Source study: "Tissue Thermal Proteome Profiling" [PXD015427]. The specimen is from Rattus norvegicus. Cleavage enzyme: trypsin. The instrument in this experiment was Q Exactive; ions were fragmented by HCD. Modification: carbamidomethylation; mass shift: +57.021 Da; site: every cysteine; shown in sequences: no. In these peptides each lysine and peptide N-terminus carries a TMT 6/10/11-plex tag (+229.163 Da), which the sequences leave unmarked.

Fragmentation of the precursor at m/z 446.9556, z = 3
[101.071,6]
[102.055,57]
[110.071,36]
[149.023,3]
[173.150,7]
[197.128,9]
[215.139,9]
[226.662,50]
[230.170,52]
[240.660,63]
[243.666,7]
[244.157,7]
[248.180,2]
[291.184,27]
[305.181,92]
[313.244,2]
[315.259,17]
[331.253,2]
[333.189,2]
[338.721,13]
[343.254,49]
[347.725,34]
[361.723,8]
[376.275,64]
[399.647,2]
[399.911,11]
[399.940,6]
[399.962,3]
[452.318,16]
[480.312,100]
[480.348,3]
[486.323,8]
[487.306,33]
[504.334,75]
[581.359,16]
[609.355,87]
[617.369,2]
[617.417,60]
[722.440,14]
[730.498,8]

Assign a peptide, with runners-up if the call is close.
LHEILQK
Confidence: 99%

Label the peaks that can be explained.
immonium Q 101.07 | immonium E 102.06 | immonium H 110.07 | whole tag 230.17 | b2^2+ 240.66 | y2-NH3^2+ 244.16 | b3^2+ 305.18 | a1 315.26 | b1 343.25 | b4^2+ 361.72 | y1 376.28 | a2 452.32 | b2 480.31 | y2-H2O 486.32 | y2-NH3 487.31 | y2 504.33 | a3 581.36 | b3 609.36 | y3 617.42 | b4 722.44 | y4 730.50

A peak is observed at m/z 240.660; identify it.
That's b2^2+ at m/z 240.660, in other words the first 2 residues (LH), charge 2+.

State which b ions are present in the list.
b1, b2, b3 and b4.

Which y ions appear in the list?
y1, y2, y3 and y4.